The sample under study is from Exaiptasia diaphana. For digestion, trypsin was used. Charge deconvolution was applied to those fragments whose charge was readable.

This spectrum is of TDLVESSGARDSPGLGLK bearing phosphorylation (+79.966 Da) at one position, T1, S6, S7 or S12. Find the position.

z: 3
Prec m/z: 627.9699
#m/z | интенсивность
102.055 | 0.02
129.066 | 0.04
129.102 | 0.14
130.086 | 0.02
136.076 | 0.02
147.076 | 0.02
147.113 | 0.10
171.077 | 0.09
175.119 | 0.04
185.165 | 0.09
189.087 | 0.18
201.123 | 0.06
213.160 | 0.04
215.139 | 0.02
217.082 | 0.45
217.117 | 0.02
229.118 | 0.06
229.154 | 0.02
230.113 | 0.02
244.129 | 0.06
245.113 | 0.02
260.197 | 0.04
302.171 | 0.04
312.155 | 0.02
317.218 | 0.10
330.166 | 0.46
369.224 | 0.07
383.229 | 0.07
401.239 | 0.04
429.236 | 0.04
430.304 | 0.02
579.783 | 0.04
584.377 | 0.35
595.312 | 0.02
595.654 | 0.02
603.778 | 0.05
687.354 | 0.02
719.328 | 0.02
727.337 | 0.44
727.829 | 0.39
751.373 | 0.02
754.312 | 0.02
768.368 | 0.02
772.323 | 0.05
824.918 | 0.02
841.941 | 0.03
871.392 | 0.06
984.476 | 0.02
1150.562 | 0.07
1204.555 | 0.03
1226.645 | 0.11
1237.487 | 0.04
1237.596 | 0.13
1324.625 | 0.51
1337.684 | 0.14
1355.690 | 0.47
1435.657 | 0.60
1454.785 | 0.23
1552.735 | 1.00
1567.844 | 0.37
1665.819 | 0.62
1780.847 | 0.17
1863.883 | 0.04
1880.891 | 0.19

The peptide is TDLVESSGARDS[+79.9663]PGLGLK, with the modification on S12. With the modification on S12 there is a fit to y7 at 751.373 and y11 at 1150.562; with it on S7 there is not. There is a fit between y7 at 751.373, y11 at 1150.562 and y12 at 1237.596 and S12, and none between y7 at 751.373, y11 at 1150.562 and y12 at 1237.596 and S6. Evidence: y13 at 1324.625, y15 at 1552.735 and y16 at 1665.819. Fits S12. Does not fit T1.

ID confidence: 99%
Peak identities: 147.11 is y1, 260.20 is y2, 317.22 is y3, 430.30 is y4, 584.38 is y6, 751.37 is y7, 1150.56 is y11, 1237.60 is y12, 1324.63 is y13, 727.34 is y14^2, 1552.74 is y15, 1665.82 is y16, 1780.85 is y17, 217.08 is b2, 330.17 is b3, 429.24 is b4, 129.10 is y1-H2O, 130.09 is y1-NH3, 1226.65 is y13-H3PO4, 1355.69 is y14-H3PO4, 1435.66 is y14-H2O, 1567.84 is y16-H3PO4, 841.94 is y17-H3PO4^2, 312.16 is b3-H2O, 189.09 is a2, 302.17 is a3, 401.24 is a4, 595.31 is p-H3PO4^3, 129.07 is internal GA, 185.17 is internal LV-CO, 201.12 is internal DL-CO, 213.16 is internal LV, 229.12 is internal DL, 102.06 is immonium E, 595.65 is p-H3PO4^3 M+1, 727.83 is y14^2 M+1